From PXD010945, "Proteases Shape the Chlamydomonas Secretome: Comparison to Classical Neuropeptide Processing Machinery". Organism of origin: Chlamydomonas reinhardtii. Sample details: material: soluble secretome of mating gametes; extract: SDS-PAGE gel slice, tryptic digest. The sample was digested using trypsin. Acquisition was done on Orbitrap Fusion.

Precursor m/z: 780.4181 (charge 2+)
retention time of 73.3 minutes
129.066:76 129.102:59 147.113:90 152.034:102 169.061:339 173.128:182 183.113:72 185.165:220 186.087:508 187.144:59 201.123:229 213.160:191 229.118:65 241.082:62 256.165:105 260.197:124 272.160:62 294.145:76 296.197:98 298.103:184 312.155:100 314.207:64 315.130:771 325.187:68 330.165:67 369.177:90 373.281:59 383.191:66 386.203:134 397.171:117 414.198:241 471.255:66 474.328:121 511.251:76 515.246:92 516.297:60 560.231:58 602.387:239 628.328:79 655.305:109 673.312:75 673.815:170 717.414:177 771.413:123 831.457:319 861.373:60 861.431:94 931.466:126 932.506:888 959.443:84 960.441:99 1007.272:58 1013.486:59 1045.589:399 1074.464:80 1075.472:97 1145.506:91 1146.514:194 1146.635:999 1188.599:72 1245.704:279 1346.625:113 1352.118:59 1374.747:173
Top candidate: GQEVTITNDGATILK
Estimated probability: 99%
Lower-ranked matches: -
Formula: C66H114N18O25
Monoisotopic mass: 1558.8203 Da
Matched intensity: 71%
Cleavages seen: 12 of 14
Taxon: Chlamydomonas reinhardtii
Neutral mass: 1558.822 Da
Stretches of unproven order: G1-Q2, G10-A11
Matched peaks: 129.066 is internal GA; 129.102 is y1-H2O+; 147.113 is y1+; 169.061 is b2-NH3+; 173.128 is internal VT-CO; 183.113 is internal VT-H2O; 186.087 is b2+; 201.123 is internal VT; 229.118 is internal EV; 260.197 is y2+; 296.197 is internal VTI-H2O; 298.103 is b3-NH3+; 312.155 is internal EVT-H2O; 314.207 is internal VTI; 315.130 is b3+; 330.165 is internal EVT; 373.281 is y3+; 386.203 is a4+; 397.171 is b4-NH3+; 414.198 is b4+; 474.328 is y4+; 515.246 is b5+; 602.387 is y6+; 628.328 is b6+; 717.414 is y7+; 771.413 is precursor-H2O++; 831.457 is y8+; 932.506 is y9+; 1045.589 is y10+; 1146.635 is y11+; 1245.704 is y12+; 1374.747 is y13+